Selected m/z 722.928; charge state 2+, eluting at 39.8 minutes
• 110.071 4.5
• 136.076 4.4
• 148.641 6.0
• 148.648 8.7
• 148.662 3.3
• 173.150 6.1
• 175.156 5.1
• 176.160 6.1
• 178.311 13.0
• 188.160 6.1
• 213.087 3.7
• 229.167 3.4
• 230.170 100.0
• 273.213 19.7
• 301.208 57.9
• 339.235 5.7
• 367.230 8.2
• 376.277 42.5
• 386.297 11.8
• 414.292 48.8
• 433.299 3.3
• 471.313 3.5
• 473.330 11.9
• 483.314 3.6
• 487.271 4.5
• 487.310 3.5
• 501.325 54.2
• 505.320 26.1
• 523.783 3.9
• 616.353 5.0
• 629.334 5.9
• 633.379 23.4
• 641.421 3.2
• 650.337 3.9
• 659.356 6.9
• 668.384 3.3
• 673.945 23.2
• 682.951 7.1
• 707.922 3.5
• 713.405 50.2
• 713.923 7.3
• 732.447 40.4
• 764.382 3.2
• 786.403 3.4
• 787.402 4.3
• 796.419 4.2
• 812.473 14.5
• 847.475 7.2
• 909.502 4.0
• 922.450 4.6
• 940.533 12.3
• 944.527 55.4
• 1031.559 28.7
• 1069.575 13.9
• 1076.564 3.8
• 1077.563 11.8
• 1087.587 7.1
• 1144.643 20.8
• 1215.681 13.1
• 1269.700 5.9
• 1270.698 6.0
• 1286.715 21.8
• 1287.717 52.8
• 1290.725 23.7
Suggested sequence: [TMT6plex]-ALSPDVQEK[TMT6plex], probability 0.99
Molecular formula: C58[13C]8H111N13[15N]2O20 | Theoretical neutral mass: 1443.8339 Da | Matched intensity: 67% | Backbone bonds with an ion: 8 of 8 | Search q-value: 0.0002 | Residues the ladder does not order: none
Labelled peaks:
• 110.071 4.5 unknown
• 136.076 4.4 unknown
• 148.641 6.0 unknown
• 148.648 8.7 unknown
• 148.662 3.3 unknown
• 173.150 6.1 unknown
• 175.156 5.1 unknown
• 176.160 6.1 unknown
• 178.311 13.0 unknown
• 188.160 6.1 unknown
• 213.087 3.7 internal-PD
• 229.167 3.4 unknown
• 230.170 100.0 tag ion
• 273.213 19.7 a1
• 301.208 57.9 b1
• 339.235 5.7 unknown
• 367.230 8.2 unknown
• 376.277 42.5 y1
• 386.297 11.8 a2
• 414.292 48.8 b2
• 433.299 3.3 unknown
• 471.313 3.5 unknown
• 473.330 11.9 a3
• 483.314 3.6 b3-H2O
• 487.271 4.5 unknown
• 487.310 3.5 y2-H2O
• 501.325 54.2 b3
• 505.320 26.1 y2
• 523.783 3.9 unknown
• 616.353 5.0 y3-NH3
• 629.334 5.9 unknown
• 633.379 23.4 y3
• 641.421 3.2 unknown
• 650.337 3.9 unknown
• 659.356 6.9 unknown
• 668.384 3.3 unknown
• 673.945 23.2 unknown
• 682.951 7.1 unknown
• 707.922 3.5 unknown
• 713.405 50.2 b5
• 713.923 7.3 precursor-H2O++
• 732.447 40.4 y4
• 764.382 3.2 unknown
• 786.403 3.4 unknown
• 787.402 4.3 unknown
• 796.419 4.2 unknown
• 812.473 14.5 b6
• 847.475 7.2 y5
• 909.502 4.0 unknown
• 922.450 4.6 unknown
• 940.533 12.3 b7
• 944.527 55.4 y6
• 1031.559 28.7 y7
• 1069.575 13.9 b8
• 1076.564 3.8 unknown
• 1077.563 11.8 unknown
• 1087.587 7.1 unknown
• 1144.643 20.8 y8
• 1215.681 13.1 unknown
• 1269.700 5.9 unknown
• 1270.698 6.0 unknown
• 1286.715 21.8 unknown
• 1287.717 52.8 unknown
• 1290.725 23.7 unknown

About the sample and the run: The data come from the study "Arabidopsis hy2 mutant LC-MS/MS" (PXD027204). The sample under study is from Arabidopsis thaliana. Experimental condition: strain: Col-4; material: seedlings; genotype: wild type; medium: half-strength Murashige and Skoog, 1% sucrose, agar; fraction: 5. Peptides were generated by digestion with trypsin. Fragmentation: HCD; instrument: Orbitrap Fusion Lumos.